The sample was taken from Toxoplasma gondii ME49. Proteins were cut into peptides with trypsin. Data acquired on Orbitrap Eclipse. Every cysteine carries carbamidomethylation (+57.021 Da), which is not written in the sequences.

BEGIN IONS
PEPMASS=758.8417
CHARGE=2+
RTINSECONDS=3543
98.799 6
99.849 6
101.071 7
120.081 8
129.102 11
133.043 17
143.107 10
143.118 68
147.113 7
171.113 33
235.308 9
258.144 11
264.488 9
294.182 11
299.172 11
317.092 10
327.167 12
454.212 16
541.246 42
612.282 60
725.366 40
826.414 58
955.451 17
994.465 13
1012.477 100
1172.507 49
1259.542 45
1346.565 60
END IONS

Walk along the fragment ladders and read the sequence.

Precursor m/z 758.8417 at 2+ works out to 1515.669 Da neutral mass.

y ladder as read from the C-terminus, with water plus a proton (19.018) as the base:
y1 147.113: +128.095 = K
y2 294.182: +147.069 = F
y3 454.212: +160.030 = C(+57.02)
y4 541.246: +87.034 = S
y5 612.282: +71.036 = A
y6 725.366: +113.084 = L/I
y7 826.414: +101.048 = T
y8 955.451: +129.037 = E
y9 1012.477: +57.026 = G
y10 1172.507: +160.030 = C(+57.02)
y11 1259.542: +87.035 = S
y12 1346.565: +87.023 = S
Last y ion to whole peptide (MH+): 170.11 = a gap that fits A + V, or G + L/I (order open)

From a start of one proton (1.007), the b ions read from the N-terminal end:
b2 171.113: +170.106 = a gap that fits A + V, or G + L/I (order open)
b3 258.144: +87.031 = S

Together the steps give [170.106]SSCGETLASCFK, with each open stretch written as its mass. Mass does not tell L from I, so L stands for either.

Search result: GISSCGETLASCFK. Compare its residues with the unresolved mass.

Gap 170.106 -> GI (170.106)
Calculated mass 1515.670 Da; observed 1515.669 Da.

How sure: firm, 99%
Fragment matches:
147.113 → y1 +K
294.182 → y2 +F
454.212 → y3 +C
541.246 → y4 +S
612.282 → y5 +A
725.366 → y6 +L
826.414 → y7 +T
955.451 → y8 +E
1012.477 → y9 +G
1172.507 → y10 +C
1259.542 → y11 +S
1346.565 → y12 +S
171.113 → b2 +GI
258.144 → b3 +S
129.102 → y1-H2O
994.465 → y9-H2O
327.167 → b4-H2O
143.118 → a2
120.081 → imm F
133.043 → imm C(cam)